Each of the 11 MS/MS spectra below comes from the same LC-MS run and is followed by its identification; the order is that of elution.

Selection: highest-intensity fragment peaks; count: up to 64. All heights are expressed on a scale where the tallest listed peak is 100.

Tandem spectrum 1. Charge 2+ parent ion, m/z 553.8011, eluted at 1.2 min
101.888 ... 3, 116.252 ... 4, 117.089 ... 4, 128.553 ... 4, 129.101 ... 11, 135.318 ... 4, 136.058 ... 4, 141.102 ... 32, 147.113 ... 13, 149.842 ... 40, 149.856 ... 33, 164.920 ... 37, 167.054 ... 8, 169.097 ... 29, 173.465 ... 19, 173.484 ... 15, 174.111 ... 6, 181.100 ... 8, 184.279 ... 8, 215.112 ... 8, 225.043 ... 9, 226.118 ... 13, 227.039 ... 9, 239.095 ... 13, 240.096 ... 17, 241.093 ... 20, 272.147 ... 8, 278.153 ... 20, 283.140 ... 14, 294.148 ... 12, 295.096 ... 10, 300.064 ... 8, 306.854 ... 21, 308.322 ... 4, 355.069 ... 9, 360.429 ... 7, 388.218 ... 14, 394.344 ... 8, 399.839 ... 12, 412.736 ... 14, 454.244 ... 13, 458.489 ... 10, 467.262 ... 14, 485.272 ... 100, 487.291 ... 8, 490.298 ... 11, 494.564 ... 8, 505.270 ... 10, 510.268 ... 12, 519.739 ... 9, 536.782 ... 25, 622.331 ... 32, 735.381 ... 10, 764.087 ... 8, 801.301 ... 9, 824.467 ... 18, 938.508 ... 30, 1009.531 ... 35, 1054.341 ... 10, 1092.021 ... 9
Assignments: {"y1 +K": 147.113, "y4 +PSG": 388.218, "y5 +P": 485.272, "y7 +PK(gg)": 824.467, "y7 2+": 412.736, "y9 +GG": 938.508, "y10 +A": 1009.531, "y10 2+": 505.270, "b2 +PA": 169.097, "b3 +G": 226.118, "b4 +G": 283.140, "b6 +PK(gg)": 622.331, "y1-H2O": 129.101, "y5-H2O": 467.262, "a2": 141.102, "int. GGPK(gg)": 454.244}
Assignment: PAGGPK(gg)PPSGK 99%
Modified residues: a diglycine remnant of ubiquitin on K6
Precursor error: -0.3 ppm
Share of listed intensity explained: 43%
Bond coverage: 7 of 10

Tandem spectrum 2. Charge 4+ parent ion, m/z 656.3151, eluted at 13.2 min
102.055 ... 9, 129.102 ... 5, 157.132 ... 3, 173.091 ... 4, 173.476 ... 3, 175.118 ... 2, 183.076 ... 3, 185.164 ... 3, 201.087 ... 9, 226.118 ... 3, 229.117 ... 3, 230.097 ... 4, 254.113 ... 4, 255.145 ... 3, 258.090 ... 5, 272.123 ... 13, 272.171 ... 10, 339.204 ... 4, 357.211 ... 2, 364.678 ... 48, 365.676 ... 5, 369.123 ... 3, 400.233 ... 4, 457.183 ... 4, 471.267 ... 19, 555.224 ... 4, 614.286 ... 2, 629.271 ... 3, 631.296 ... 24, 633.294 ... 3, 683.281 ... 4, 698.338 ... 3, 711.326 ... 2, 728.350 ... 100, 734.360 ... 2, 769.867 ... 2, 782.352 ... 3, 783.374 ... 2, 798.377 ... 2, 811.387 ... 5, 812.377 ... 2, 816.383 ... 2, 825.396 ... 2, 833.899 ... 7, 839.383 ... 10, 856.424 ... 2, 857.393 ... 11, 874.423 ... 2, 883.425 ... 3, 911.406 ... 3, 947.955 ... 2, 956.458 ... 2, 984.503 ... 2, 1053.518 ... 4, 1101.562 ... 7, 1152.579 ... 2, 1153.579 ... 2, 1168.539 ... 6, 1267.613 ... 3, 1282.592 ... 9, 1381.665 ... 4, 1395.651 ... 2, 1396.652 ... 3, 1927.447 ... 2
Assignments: {"y1 +R": 175.118, "y2 +P": 272.171, "y3 +Q": 400.233, "y4 +A": 471.267, "y5 +C(cam)": 631.296, "y6 +P": 728.350, "y6 2+": 364.678, "y7 +E": 857.393, "y8 +V": 956.458, "b2 +EA": 201.087, "b3 +A": 272.123, "b6 +LND": 614.286, "b7 +K(gg)": 856.424, "b8 +K": 984.503, "b14 2+": 769.867, "b15 2+ +G": 798.377, "b16 2+ +A": 833.899, "b17 2+ +V": 883.425, "b18 2+ +E": 947.955, "y2-NH3": 255.145, "y6-NH3": 711.326, "b2-H2O": 183.076, "b3-H2O": 254.113, "b7-NH3": 839.383, "b16-NH3 2+": 825.396, "b17-H2O 2+": 874.423, "a1": 102.055, "a2": 173.091, "int. QP": 226.118, "int. VE": 229.117, "int. PC(cam)-CO": 230.097, "int. PC(cam)": 258.090, "int. PC(cam)AQ": 457.183, "int. PGPGMN(deam)": 555.224}
Assignment: EAALNDK(gg)KPGPGMN(deam)GAVEPC(cam)AQPR 85%
Modified residues: a diglycine remnant of ubiquitin on K7, deamidation on N14 and carbamidomethylation on C20
Precursor error: -0.5 ppm
Share of listed intensity explained: 76%
Bond coverage: 15 of 23

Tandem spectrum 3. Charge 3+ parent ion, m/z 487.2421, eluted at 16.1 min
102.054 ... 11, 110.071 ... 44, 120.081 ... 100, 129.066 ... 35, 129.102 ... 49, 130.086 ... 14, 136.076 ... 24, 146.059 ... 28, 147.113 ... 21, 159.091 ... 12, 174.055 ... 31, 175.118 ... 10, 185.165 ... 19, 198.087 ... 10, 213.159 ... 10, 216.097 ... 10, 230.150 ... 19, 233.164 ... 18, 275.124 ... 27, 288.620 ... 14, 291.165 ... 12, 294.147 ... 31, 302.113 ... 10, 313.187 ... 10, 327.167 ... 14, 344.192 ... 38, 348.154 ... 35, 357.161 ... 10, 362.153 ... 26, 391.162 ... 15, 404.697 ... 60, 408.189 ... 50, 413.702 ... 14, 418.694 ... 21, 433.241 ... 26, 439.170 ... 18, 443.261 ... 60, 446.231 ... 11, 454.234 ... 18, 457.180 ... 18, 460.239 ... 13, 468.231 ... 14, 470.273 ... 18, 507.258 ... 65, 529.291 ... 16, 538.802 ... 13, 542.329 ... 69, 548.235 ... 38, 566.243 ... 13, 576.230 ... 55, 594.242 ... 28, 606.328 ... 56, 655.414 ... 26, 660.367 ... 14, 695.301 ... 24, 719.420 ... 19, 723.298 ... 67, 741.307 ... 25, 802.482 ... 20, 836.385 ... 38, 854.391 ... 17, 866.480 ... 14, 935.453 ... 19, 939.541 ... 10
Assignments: {"y1 +K": 147.113, "y2 +M(ox)": 294.147, "y3 +N": 408.189, "y4 +V": 507.258, "y5 +V": 606.328, "y6 +L": 719.420, "y7 +F": 866.480, "b3 +EW(kyn)H": 457.180, "b4 +H": 594.242, "b5 +F": 741.307, "b6 +L": 854.391, "y1-H2O": 129.102, "y1-NH3": 130.086, "y2-CH4SO": 230.150, "y3-CH4SO": 344.192, "y3-NH3": 391.162, "y4-CH4SO": 443.261, "y5-CH4SO": 542.329, "y6-CH4SO": 655.414, "y7-CH4SO": 802.482, "y8-CH4SO": 939.541, "b2-H2O": 302.113, "b3-H2O": 439.170, "b4-H2O": 576.230, "b4-H2O 2+": 288.620, "b5-H2O": 723.298, "b5-H2O 2+": 362.153, "b6-H2O": 836.385, "b6-H2O 2+": 418.694, "b7-H2O": 935.453, "b7-H2O 2+": 468.231, "a1": 102.054, "a4": 566.243, "int. LV-CO": 185.165, "int. LV": 213.159, "int. HH": 275.124, "int. VVN": 313.187, "imm H": 110.071, "imm F": 120.081, "imm W": 159.091}
Assignment: EW(kyn)HHFLVVNM(ox)K 85%
Modified residues: oxidation to kynurenine on W2 and oxidation on M10
Precursor error: -2.3 ppm
Share of listed intensity explained: 70%
Bond coverage: 8 of 10

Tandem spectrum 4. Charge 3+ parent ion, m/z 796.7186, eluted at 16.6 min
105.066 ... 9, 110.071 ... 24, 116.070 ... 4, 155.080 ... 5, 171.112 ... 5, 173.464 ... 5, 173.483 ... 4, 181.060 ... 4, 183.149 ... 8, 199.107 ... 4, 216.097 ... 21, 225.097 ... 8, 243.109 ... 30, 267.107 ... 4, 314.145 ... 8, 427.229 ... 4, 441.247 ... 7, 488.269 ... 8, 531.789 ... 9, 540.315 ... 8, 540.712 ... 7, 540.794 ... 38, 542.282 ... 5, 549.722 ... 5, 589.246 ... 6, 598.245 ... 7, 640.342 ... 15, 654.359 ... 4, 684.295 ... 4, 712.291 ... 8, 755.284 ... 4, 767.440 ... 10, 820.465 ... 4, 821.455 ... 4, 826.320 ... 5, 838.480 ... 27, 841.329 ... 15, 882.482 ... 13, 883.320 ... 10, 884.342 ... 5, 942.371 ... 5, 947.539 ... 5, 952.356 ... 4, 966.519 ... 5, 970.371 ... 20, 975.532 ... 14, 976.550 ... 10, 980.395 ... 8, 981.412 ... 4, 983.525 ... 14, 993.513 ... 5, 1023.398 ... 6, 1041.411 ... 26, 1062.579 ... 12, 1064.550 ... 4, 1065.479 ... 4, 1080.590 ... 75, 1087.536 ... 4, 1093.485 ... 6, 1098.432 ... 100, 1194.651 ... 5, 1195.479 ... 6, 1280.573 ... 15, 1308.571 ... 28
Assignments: {"y2 +HS": 243.109, "y3 +A": 314.145, "y4 +L": 427.229, "y6 +VN": 640.342, "y7 +K(gg)": 882.482, "y8 +T": 983.525, "y9 +P": 1080.590, "y9 2+": 540.794, "b2 +SQ": 216.097, "b6": 712.291, "b7 +E": 841.329, "b8 +E": 970.371, "b9 +A": 1041.411, "b10 +G": 1098.432, "b10 2+": 549.722, "b11 +P": 1195.479, "b11 2+": 598.245, "b12 +L": 1308.571, "y2-H2O": 225.097, "y9-H2O": 1062.579, "y9-H2O 2+": 531.789, "b8-H2O": 952.356, "b9-H2O": 1023.398, "b10-H2O 2+": 540.712, "b11-H2O 2+": 589.246, "a6": 684.295, "a12": 1280.573, "int. GP": 155.080, "int. PT-CO": 171.112, "int. PT": 199.107, "int. EH": 267.107, "int. PTK(gg)": 441.247, "int. PTK(gg)V": 540.315, "int. PTK(gg)VN": 654.359, "int. PTK(gg)VNL": 767.440, "imm H": 110.071}
Assignment: SQTEEHEEAGPLPTK(gg)VNLAHS 99%
Modified residues: a diglycine remnant of ubiquitin on K15
Precursor error: -0.6 ppm
Share of listed intensity explained: 76%
Bond coverage: 14 of 20

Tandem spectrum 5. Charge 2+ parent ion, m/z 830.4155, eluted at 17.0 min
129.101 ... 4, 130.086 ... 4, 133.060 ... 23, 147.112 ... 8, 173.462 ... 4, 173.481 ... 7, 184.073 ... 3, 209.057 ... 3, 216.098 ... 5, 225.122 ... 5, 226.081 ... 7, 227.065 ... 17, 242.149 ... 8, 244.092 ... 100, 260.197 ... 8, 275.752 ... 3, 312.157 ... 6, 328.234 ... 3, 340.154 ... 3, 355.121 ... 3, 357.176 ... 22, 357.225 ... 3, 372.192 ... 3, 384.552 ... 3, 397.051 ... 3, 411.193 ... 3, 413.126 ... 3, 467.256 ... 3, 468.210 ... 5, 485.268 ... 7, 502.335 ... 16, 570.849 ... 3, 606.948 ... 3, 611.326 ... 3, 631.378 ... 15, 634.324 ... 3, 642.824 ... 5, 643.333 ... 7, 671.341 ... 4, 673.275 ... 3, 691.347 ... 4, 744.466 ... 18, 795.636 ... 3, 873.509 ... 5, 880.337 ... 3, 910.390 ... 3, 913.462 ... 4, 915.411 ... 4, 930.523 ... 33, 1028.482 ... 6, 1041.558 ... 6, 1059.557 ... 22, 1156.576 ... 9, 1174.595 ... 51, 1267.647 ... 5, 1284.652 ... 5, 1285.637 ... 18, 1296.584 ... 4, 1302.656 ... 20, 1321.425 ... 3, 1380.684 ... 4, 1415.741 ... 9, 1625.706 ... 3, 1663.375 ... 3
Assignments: {"y1 +K": 147.112, "y2 +I": 260.197, "y3 +K(gg)": 502.335, "y4 +E": 631.378, "y5 +L": 744.466, "y6 +E": 873.509, "y7 +G": 930.523, "y8 +E": 1059.557, "y9 +D": 1174.595, "y10 +Q": 1302.656, "y11 +L": 1415.741, "b2 +DQ": 244.092, "b3 +L": 357.176, "y1-H2O": 129.101, "y1-NH3": 130.086, "y8-H2O": 1041.558, "y9-H2O": 1156.576, "y10-H2O": 1284.652, "y10-NH3": 1285.637, "y10-H2O 2+": 642.824, "b2-H2O": 226.081, "b2-NH3": 227.065, "b3-NH3": 340.154, "b4-NH3": 468.210, "a2": 216.098, "int. QL": 242.149}
Assignment: DQLQDEGELEK(gg)IK with an M+1 precursor 99%
Modified residues: a diglycine remnant of ubiquitin on K11
Share of listed intensity explained: 72%
Bond coverage: 11 of 12

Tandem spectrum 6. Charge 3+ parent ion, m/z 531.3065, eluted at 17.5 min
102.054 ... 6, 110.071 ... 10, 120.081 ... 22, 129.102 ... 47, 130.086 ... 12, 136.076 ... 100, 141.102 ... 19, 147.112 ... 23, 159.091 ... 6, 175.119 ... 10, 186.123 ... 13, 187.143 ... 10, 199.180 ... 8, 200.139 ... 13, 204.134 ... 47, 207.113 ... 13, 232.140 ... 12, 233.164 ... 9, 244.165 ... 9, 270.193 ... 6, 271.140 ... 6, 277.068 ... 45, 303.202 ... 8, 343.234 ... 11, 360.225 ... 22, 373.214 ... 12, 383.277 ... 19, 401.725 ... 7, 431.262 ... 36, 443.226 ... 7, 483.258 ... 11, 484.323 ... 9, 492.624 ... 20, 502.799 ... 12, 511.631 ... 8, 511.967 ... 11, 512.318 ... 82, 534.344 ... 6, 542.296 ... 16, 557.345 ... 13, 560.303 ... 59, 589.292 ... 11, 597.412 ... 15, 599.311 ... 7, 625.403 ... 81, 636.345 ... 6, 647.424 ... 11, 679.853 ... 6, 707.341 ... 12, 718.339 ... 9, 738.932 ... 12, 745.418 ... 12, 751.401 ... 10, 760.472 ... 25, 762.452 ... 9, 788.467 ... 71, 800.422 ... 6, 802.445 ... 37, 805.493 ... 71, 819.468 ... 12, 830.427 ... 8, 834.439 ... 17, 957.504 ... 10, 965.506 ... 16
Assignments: {"y1 +K": 147.112, "y2 +G": 204.134, "y3 +V": 303.202, "y4 +G": 360.225, "y5 +A": 431.262, "y6 +E": 560.303, "y7 +K(gg)": 802.445, "y7 2+": 401.725, "y8 +Y": 965.506, "y8 2+": 483.258, "b2 +RL": 270.193, "b3 +I": 383.277, "b4 +E": 512.318, "b5 +L": 625.403, "b6 +Y": 788.467, "y1-H2O": 129.102, "y1-NH3": 130.086, "y2-H2O": 186.123, "y6-H2O": 542.296, "a4": 484.323, "a5": 597.412, "a6": 760.472, "int. K(gg)EA": 443.226, "imm E": 102.054, "imm Y": 136.076}
Assignment: RLIELYK(gg)EAGVGK with an M+2 precursor 99%
Modified residues: a diglycine remnant of ubiquitin on K7
Share of listed intensity explained: 60%
Bond coverage: 11 of 12

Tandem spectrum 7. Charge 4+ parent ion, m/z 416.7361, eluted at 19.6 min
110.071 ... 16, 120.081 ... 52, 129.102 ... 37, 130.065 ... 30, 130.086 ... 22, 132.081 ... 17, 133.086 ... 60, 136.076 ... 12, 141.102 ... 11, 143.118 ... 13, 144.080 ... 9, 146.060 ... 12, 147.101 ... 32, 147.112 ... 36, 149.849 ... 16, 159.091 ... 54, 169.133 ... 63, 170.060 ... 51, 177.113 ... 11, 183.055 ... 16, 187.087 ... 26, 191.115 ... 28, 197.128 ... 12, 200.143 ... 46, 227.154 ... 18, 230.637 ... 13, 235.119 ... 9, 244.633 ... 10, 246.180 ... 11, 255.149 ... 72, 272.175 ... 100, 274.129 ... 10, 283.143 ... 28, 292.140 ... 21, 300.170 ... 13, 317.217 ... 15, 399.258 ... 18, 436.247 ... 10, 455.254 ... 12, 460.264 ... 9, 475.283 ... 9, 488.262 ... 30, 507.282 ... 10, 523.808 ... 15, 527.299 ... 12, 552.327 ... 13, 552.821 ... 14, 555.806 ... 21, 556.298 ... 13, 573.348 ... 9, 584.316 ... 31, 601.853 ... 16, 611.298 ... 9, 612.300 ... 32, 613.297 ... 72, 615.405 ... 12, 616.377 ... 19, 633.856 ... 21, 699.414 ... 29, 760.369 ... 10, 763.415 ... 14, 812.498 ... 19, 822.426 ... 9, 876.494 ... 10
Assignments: {"y1 +K": 147.112, "y2 +V": 246.180, "y3 +A": 317.217, "y5 +GK(gg)": 616.377, "y6 +M(ox)": 763.415, "y7 +I": 876.494, "y8 2+ +H": 507.282, "y9 2+ +P": 555.806, "y10 2+ +G": 584.316, "y11 2+ +V": 633.856, "y12 3+ +P": 455.254, "b2 +WL": 300.170, "y1-H2O": 129.102, "y1-NH3": 130.086, "y6-CH4SO": 699.414, "y7-CH4SO": 812.498, "y8-CH4SO 2+": 475.283, "y9-CH4SO 2+": 523.808, "y11-CH4SO 2+": 601.853, "a2": 272.175, "int. GPH": 292.140, "int. PVGPH": 488.262, "imm H": 110.071, "imm W": 159.091}
Assignment: WLPVGPHIM(ox)GK(gg)AVK with an M+1 precursor 99%
Modified residues: oxidation on M9 and a diglycine remnant of ubiquitin on K11
Share of listed intensity explained: 39%
Bond coverage: 11 of 13

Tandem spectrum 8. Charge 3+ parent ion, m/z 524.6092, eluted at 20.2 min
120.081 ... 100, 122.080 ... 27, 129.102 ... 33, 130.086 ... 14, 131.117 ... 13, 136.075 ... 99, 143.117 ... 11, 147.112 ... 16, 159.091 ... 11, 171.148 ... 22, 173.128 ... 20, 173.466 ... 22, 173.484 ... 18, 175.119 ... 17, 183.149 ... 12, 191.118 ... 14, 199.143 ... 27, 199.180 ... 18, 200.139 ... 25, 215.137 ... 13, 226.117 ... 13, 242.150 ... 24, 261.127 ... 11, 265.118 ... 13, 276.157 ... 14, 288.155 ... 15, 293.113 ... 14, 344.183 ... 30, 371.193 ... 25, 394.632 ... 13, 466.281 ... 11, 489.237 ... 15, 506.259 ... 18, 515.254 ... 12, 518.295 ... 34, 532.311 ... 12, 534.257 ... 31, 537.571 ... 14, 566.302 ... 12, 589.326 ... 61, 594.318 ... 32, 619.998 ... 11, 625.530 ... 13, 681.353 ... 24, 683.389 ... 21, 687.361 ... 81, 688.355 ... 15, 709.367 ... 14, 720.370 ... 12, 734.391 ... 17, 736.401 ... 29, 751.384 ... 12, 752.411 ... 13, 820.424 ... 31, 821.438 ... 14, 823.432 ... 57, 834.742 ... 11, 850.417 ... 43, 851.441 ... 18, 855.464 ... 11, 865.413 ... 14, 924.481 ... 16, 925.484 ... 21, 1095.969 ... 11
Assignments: {"y1 +K": 147.112, "y2 +E": 276.157, "y3 +K(gg)": 518.295, "y4 +A": 589.326, "y5 +F": 736.401, "y6 +S": 823.432, "y7 +T": 924.481, "b2 +LQ": 242.150, "b3 +E": 371.193, "b4 +Y": 534.257, "y1-H2O": 129.102, "y1-NH3": 130.086, "y11-H2O 2+": 720.370, "a4": 506.259, "imm F": 120.081, "imm Y": 136.075, "y7 isotope": 925.484}
Assignment: LQEYITSFAK(gg)EK with an M+1 precursor 99%
Modified residues: a diglycine remnant of ubiquitin on K10
Share of listed intensity explained: 41%
Bond coverage: 10 of 11

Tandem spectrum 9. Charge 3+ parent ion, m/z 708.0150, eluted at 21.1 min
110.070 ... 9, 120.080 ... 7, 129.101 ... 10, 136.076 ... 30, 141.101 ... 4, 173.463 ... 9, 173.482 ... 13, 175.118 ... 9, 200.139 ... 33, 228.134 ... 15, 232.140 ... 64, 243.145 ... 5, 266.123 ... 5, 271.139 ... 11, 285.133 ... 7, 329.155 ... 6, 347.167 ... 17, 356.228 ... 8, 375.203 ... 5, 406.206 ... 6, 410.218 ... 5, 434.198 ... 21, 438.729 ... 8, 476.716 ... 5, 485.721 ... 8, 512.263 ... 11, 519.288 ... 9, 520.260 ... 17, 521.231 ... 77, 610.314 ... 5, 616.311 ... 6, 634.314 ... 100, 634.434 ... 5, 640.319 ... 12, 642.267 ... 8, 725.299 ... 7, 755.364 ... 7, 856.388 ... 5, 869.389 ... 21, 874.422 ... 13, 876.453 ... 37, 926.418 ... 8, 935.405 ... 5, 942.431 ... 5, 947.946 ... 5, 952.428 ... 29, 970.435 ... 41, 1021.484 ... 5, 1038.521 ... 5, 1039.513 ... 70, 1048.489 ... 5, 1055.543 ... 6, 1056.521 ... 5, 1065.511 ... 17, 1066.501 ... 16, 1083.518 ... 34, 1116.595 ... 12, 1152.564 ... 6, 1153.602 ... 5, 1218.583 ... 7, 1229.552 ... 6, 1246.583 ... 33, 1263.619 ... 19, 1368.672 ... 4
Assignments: {"y1 +R": 175.118, "y2 +G": 232.140, "y3 +N(deam)": 347.167, "y4 +S": 434.198, "y5 +S": 521.231, "y6 +L": 634.314, "y7 +K(gg)": 876.453, "y7 2+": 438.729, "y8 +Y": 1039.513, "y8 2+": 520.260, "y11 +DTI": 1368.672, "y14 2+ +HQN": 874.422, "y15 2+ +F": 947.946, "b2 +NI": 228.134, "b3 +F": 375.203, "b4 +H": 512.263, "b5 +Q": 640.319, "b7 +ND": 869.389, "b8 +T": 970.435, "b8 2+": 485.721, "b9 +I": 1083.518, "b10 +Y": 1246.583, "y3-H2O": 329.155, "b8-H2O": 952.428, "b8-H2O 2+": 476.716, "b9-H2O": 1065.511, "b9-NH3": 1066.501, "b10-NH3": 1229.552, "a2": 200.139, "a10": 1218.583, "int. HQ": 266.123, "int. FH": 285.133, "int. K(gg)L": 356.228, "int. YK(gg)": 406.206, "int. IYK(gg)": 519.288, "imm H": 110.070, "imm F": 120.080, "imm Y": 136.076}
Assignment: NIFHQNDTIYK(gg)LSSN(deam)GR 90%
Modified residues: a diglycine remnant of ubiquitin on K11 and deamidation on N15
Precursor error: -0.4 ppm
Share of listed intensity explained: 82%
Bond coverage: 15 of 16

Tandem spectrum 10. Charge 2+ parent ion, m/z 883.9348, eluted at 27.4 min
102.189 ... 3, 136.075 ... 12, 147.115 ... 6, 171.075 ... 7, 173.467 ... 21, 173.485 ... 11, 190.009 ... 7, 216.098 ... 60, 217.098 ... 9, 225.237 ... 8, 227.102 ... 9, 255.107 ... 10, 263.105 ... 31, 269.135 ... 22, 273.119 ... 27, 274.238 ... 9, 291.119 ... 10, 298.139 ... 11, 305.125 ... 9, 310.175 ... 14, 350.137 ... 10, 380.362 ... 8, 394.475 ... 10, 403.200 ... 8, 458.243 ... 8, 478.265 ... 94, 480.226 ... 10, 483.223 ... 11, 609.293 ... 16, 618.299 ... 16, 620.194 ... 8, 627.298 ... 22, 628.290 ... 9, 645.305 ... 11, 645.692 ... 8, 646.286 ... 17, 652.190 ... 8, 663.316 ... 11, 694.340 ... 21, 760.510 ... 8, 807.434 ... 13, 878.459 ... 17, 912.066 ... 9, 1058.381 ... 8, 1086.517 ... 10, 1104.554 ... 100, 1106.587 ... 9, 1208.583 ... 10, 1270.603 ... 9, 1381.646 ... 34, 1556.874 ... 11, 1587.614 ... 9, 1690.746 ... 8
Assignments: {"y1 +K": 147.115, "y2 +Y": 310.175, "y4 +PA": 478.265, "y6 +TD": 694.340, "y8 +AL": 878.459, "y10 +PE": 1104.554, "y13 +GGY": 1381.646, "b2 +NT": 216.098, "b3 +G": 273.119, "b7": 663.316, "b3-H2O": 255.107, "b6-NH3": 483.223, "b7-H2O": 645.305, "b7-NH3": 646.286, "int. PE": 227.102, "int. PEA": 298.139, "int. PEALTD": 627.298, "imm Y": 136.075}
Assignment: NTGLGGYPEALTDPAYK 99%
Modified residues: none
Precursor error: +1.6 ppm
Share of listed intensity explained: 57%
Bond coverage: 9 of 16

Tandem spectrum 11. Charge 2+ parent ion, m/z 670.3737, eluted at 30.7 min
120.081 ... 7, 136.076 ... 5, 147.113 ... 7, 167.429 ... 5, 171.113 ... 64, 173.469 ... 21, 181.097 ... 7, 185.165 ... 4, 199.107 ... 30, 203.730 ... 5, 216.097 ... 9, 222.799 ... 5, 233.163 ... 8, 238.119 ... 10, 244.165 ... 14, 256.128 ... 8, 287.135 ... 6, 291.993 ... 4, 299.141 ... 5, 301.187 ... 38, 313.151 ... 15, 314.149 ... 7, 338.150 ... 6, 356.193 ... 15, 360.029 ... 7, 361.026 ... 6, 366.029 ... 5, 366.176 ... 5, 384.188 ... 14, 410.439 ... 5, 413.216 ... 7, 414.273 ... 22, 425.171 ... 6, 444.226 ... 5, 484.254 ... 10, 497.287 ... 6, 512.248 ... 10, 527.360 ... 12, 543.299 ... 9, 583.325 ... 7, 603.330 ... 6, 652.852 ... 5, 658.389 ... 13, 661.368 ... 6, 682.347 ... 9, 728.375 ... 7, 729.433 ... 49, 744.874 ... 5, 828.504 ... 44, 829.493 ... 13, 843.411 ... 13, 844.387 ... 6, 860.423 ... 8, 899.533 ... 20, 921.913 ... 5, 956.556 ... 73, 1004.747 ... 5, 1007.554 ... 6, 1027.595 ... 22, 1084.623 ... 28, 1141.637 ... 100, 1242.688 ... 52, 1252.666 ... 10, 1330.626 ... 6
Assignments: {"y1 +K": 147.113, "y2 +P": 244.165, "y3 +G": 301.187, "y4 +I": 414.273, "y5 +L": 527.360, "y6 +M": 658.389, "y7 +A": 729.433, "y8 +V": 828.504, "y9 +A": 899.533, "y10 +G": 956.556, "y11 +A": 1027.595, "y12 +G": 1084.623, "y13 +G": 1141.637, "y14 +T": 1242.688, "b2 +PT": 199.107, "b3 +G": 256.128, "b4 +G": 313.151, "b5 +A": 384.188, "b7 +GA": 512.248, "b9 +VA": 682.347, "b2-H2O": 181.097, "b3-H2O": 238.119, "b5-H2O": 366.176, "a2": 171.113, "a5": 356.193, "a7": 484.254, "prec-H2O 2+": 661.368, "int. TGG": 216.097, "int. TGGA": 287.135}
Assignment: PTGGAGAVAMLIGPK 99%
Modified residues: none
Precursor error: -0.1 ppm
Share of listed intensity explained: 75%
Bond coverage: 14 of 14

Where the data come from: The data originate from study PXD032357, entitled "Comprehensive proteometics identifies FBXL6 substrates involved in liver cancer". Sample origin: Mus musculus. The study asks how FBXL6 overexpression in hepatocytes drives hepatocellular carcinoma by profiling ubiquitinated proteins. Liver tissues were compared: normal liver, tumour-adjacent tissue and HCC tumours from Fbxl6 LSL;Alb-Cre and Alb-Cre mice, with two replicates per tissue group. Tissue ground in liquid nitrogen, lysed in 8 M urea with protease inhibitors and sonicated; proteins digested and ubiquitinated peptides enriched for label-free quantitative ubiquitomics on an Orbitrap Fusion. Sample conditions: material: liver tissue; health: tumour-adjacent tissue. Digest: trypsin. These are HCD spectra acquired on Orbitrap Fusion.